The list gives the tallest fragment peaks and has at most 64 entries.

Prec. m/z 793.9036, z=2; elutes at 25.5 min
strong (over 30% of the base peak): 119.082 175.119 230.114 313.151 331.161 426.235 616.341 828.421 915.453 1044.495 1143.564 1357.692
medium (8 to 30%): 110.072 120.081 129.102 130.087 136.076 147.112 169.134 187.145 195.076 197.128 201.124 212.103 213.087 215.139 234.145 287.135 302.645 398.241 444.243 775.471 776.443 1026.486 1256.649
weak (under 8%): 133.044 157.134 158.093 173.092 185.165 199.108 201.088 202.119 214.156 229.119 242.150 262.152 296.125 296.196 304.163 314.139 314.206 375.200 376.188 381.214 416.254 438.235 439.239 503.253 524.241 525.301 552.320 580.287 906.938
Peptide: TQTIVESPDLQAER
Confidence: very strong, 99%
Other possibilities: nothing close
Mods: none
Formula: C66H111N19O26
Calculated mass: 1585.7948 Da
Precursor error: -1.3 ppm
Cleavages seen: 11 of 13
From protein: Coiled-coil domain-containing protein 25 (A0A068Y7M7)
Residues: 135-148
Annotated peaks: 175.119 y1, 304.163 y2, 375.200 y3, 503.253 y4, 616.341 y5, 828.421 y7, 915.453 y8, 1044.495 y9, 1143.564 y10, 1256.649 y11, 1357.692 y12, 230.114 b2, 331.161 b3, 444.243 b4, 158.093 y1-NH3, 287.135 y2-NH3, 1026.486 y9-H2O, 212.103 b2-H2O, 213.087 b2-NH3, 313.151 b3-H2O, 314.139 b3-NH3, 426.235 b4-H2O, 525.301 b5-H2O, 202.119 a2, 173.092 int AE-CO, 187.145 int TI-CO, 197.128 int TI-H2O, 201.088 int AE, 201.124 int VE-CO, 214.156 int LQ-CO, 215.139 int TI, 229.119 int VE, 242.150 int LQ, 296.196 int TIV-H2O, 314.206 int TIV

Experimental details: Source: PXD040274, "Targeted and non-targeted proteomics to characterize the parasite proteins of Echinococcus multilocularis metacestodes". The biological source of the sample is Echinococcus multilocularis. Conditions of this sample: material: metacestode vesicle tissue; method: nanoLC C18, Q Exactive, data-dependent label-free. Digestion was done with trypsin. Spectra were acquired by HCD fragmentation.